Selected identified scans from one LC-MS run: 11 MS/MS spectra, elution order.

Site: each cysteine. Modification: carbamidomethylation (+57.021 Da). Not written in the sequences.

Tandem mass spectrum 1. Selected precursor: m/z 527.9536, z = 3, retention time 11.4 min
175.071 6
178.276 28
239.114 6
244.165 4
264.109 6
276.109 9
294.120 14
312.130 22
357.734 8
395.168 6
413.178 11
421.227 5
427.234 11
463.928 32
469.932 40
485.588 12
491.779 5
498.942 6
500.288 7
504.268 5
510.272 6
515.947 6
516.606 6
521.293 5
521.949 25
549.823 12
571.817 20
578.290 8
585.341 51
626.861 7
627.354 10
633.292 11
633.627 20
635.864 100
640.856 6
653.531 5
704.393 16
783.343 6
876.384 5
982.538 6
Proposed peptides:
  SSHTAVPTRVNREK (high, 90%)
Fragment assignments:
b2: 175.071
int(HT): 239.114
b3-18: 294.120
b3: 312.130
b4-18: 395.168
b4: 413.178
y12^3+: 469.932
y8-17^2+: 491.779
y13^3+: 498.942
y8^2+: 500.288
b10-17^2+: 510.272
prec-18^3+: 521.949
y9^2+: 549.823
y10^2+: 585.341
y11-18^2+: 626.861
y5-18: 627.354
y11^2+: 635.864
y12^2+: 704.393
y8-17: 982.538

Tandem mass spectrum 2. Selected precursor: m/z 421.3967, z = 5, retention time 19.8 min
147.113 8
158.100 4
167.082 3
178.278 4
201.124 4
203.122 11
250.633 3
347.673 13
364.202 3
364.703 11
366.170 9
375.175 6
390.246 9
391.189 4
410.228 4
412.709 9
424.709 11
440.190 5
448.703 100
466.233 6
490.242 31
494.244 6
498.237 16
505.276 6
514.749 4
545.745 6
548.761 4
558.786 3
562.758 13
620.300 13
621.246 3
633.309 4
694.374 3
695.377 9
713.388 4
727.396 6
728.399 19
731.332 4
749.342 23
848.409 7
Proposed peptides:
  RHREDSDVEMVEDDSRK (very high, 99%)
Fragment assignments:
y1: 147.113
b5^2+: 347.673
y6-18^2+: 366.170
y6^2+: 375.175
y3: 390.246
b6^2+: 391.189
y7^2+: 424.709
b7-17^2+: 440.190
b7^2+: 448.703
b8^2+: 498.237
y4: 505.276
y9-18^2+: 545.745
b9^2+: 562.758
y5: 620.300
y6-18: 731.332
y6: 749.342
y7: 848.409

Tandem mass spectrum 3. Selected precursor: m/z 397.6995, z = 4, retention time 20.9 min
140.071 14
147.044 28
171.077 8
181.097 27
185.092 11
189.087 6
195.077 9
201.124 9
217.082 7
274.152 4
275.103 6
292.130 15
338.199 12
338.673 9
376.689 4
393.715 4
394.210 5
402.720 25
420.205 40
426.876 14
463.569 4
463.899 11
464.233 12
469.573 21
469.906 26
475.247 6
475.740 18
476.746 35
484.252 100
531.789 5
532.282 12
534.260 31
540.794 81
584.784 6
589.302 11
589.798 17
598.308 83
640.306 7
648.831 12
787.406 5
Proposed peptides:
  YQTDLYERERSK (very high, 99%)
Fragment assignments:
int(TD-28): 189.087
int(TD): 217.082
b2-17: 275.103
b2: 292.130
y5^2+: 338.199
y6-18^2+: 393.715
y6-17^2+: 394.210
y6^2+: 402.720
y7-18^2+: 475.247
y7-17^2+: 475.740
y7^2+: 484.252
y8-18^2+: 531.789
y8-17^2+: 532.282
y8^2+: 540.794
y9-18^2+: 589.302
y9-17^2+: 589.798
y9^2+: 598.308
y10^2+: 648.831
y6-17: 787.406

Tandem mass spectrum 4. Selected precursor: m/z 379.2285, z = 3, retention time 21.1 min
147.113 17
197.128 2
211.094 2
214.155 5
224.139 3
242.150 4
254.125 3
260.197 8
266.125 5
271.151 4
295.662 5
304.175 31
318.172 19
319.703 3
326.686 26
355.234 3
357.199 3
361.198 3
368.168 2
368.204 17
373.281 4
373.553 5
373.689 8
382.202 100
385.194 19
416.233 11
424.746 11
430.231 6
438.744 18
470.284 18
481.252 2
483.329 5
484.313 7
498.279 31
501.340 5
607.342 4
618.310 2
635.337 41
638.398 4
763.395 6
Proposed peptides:
  NRNLHQLLK (very high, 99%)
Fragment assignments:
y1: 147.113
int(QL-28): 214.155
int(QL): 242.150
b2-17: 254.125
y2: 260.197
int(HQ): 266.125
b2: 271.151
b5^2+: 318.172
y5^2+: 319.703
int(QLL): 355.234
a3: 357.199
b3-17: 368.168
y3: 373.281
prec-17^3+: 373.553
b6-17^2+: 373.689
b6^2+: 382.202
b3: 385.194
b7-17^2+: 430.231
b7^2+: 438.744
a4: 470.284
b4-17: 481.252
y4-18: 483.329
y4-17: 484.313
b4: 498.279
y4: 501.340
a5: 607.342
b5-17: 618.310
b5: 635.337
y5: 638.398
b6: 763.395

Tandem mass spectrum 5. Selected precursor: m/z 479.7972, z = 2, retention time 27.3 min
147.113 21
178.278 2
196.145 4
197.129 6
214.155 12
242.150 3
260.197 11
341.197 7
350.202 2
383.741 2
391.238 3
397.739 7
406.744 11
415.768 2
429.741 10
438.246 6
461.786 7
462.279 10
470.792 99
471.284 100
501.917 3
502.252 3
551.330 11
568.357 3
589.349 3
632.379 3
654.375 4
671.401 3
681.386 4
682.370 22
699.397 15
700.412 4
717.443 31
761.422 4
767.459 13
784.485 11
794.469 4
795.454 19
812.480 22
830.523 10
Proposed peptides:
  QLGRIMLK (very high, 99%)
Fragment assignments:
y1: 147.113
a2: 214.155
b2: 242.150
y2: 260.197
b6-18^2+: 341.197
b6^2+: 350.202
y3: 391.238
b7-18^2+: 397.739
b7^2+: 406.744
y7^2+: 415.768
b4-17: 438.246
prec-18^2+: 470.792
prec-17^2+: 471.284
b5-17: 551.330
b5: 568.357
a6: 671.401
b6-18: 681.386
b6-17: 682.370
b6: 699.397
y6-17: 700.412
y6: 717.443
a7: 784.485
b7-18: 794.469
b7-17: 795.454
b7: 812.480
y7: 830.523

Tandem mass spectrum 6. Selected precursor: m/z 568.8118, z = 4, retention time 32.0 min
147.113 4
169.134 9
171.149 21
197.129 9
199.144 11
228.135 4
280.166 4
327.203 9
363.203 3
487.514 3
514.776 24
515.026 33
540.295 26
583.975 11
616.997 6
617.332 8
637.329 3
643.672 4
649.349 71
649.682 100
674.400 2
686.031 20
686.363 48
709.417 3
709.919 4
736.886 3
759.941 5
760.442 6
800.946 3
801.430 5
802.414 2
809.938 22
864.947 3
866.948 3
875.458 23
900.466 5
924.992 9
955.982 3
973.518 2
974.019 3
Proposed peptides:
  VVQPVMPTSLRMTRSATQAAK (high, 90%)
Fragment assignments:
y1: 147.113
int(PV-28): 169.134
a2: 171.149
int(PV): 197.129
b2: 199.144
int(VQ): 228.135
b3: 327.203
y15^3+: 540.295
y16^3+: 583.975
y17^3+: 616.997
y17^3+ isotope: 617.332
y18^3+: 649.349
y18^3+ isotope: 649.682
int(PTSLRM): 686.363
y15-17^2+: 801.430
y15^2+: 809.938
y16-17^2+: 866.948
y16^2+: 875.458
y17^2+: 924.992
y18^2+: 973.518
y18^2+ isotope: 974.019

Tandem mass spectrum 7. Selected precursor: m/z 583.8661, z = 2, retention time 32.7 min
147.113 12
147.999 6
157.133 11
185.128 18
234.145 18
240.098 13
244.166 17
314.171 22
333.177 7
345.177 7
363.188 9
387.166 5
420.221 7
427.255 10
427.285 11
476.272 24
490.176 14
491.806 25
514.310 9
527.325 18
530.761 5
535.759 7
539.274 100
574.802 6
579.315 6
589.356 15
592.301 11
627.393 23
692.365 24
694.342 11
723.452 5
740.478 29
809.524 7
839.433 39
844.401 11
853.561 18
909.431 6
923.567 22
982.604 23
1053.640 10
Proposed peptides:
  LAELLLRNPK (very high, 99%)
Fragment assignments:
y1: 147.113
a2: 157.133
b2: 185.128
y2: 244.166
b3: 314.171
b4: 427.255
y7^2+: 427.285
y8^2+: 491.806
y4: 514.310
y9^2+: 527.325
y5: 627.393
y6-17: 723.452
y6: 740.478
b7: 809.524
y7: 853.561
b8: 923.567
y8: 982.604
y9: 1053.640

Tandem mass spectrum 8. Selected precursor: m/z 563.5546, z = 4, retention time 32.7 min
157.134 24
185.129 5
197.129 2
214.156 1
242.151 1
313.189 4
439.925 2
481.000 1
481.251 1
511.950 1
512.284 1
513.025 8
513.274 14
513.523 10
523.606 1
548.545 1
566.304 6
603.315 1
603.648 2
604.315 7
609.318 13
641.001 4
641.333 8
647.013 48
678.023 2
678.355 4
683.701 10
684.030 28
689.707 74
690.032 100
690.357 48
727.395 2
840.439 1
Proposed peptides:
  AIQLEYSEARRTMTNALRK (high, 90%)
Fragment assignments:
a2: 157.134
b2: 185.129
int(IQ-28): 214.156
int(IQ): 242.151
b3: 313.189
y11^3+: 439.925
y13^3+: 511.950
y13^3+ isotope: 512.284
y14^3+: 566.304
y15^3+: 609.318
y16^3+: 647.013
y17^3+: 689.707
y18^3+: 727.395
y14-17^2+: 840.439

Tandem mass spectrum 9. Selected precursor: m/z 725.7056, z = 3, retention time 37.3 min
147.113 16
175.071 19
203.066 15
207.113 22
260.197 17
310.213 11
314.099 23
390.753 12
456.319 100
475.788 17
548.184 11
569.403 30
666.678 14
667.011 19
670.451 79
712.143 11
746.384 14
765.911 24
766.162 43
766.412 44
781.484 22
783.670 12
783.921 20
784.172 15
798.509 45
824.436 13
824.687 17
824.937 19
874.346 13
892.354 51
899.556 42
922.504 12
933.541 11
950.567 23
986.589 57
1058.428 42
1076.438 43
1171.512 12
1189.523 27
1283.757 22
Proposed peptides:
  DSEDTSKEPSLSTQTLPVIK (very high, 99%)
Fragment assignments:
y1: 147.113
a2: 175.071
b2: 203.066
y2: 260.197
int(LPV): 310.213
b3-18: 314.099
y7-18^2+: 390.753
y4: 456.319
b5: 548.184
y5: 569.403
y6: 670.451
y7-17: 781.484
y7: 798.509
b8-18: 874.346
b8: 892.354
y8: 899.556
y17^2+: 922.504
y9: 986.589
b10-18: 1058.428
b10: 1076.438
b11-18: 1171.512
b11: 1189.523
y12: 1283.757

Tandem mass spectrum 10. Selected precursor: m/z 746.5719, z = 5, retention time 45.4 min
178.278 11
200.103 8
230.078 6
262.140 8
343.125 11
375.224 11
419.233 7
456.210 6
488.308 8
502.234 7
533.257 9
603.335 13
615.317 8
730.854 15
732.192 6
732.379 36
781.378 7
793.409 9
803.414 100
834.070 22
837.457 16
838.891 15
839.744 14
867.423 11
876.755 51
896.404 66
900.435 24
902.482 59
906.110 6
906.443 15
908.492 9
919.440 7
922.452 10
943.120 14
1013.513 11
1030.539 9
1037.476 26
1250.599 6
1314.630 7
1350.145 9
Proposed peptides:
  DKDDLGPDRFSTLTDDPSPRLSAQAQVAEDILDK (high, 90%)
Fragment assignments:
int(AQ): 200.103
y2: 262.140
y3: 375.224
y4: 488.308
y5: 603.335
y11^2+: 615.317
b13^2+: 730.854
y6: 732.379
b14^2+: 781.378
y7: 803.414
b23^3+: 834.070
b15^2+: 838.891
b24^3+: 876.755
b16^2+: 896.404
b25^3+: 900.435
y8: 902.482
b26^3+: 943.120
y9-17: 1013.513
y9: 1030.539
b23^2+: 1250.599
b24^2+: 1314.630
b25^2+: 1350.145

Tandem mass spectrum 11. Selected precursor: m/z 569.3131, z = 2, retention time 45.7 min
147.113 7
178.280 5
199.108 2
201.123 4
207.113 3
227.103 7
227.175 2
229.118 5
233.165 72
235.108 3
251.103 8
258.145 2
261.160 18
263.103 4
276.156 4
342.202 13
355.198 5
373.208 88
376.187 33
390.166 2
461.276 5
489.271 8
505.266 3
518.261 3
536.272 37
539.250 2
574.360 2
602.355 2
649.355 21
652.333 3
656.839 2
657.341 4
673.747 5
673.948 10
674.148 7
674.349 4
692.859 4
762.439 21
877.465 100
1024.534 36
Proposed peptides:
  LFDLLYPEK (very high, 99%)
Fragment assignments:
y1: 147.113
int(PE-28): 199.108
int(DL-28): 201.123
int(PE): 227.103
int(LL): 227.175
int(DL): 229.118
a2: 233.165
int(FD-28): 235.108
y2-18: 258.145
b2: 261.160
int(FD): 263.103
y2: 276.156
int(DLL): 342.202
y3-18: 355.198
y3: 373.208
b3: 376.187
int(YPE): 390.166
a4: 461.276
b4: 489.271
int(DLLY): 505.266
y4-18: 518.261
y4: 536.272
a5: 574.360
b5: 602.355
y5: 649.355
y6: 762.439
y7: 877.465
y8: 1024.534

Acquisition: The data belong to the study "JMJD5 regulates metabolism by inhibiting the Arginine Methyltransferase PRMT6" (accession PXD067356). Species listed for the study: Homo sapiens and Mus musculus. Experimental condition: genotype: JMJD5 catalytically dead mutant. The proteins underwent trypsin digestion. Fragment spectra were generated by HCD and measured on Orbitrap Fusion Lumos.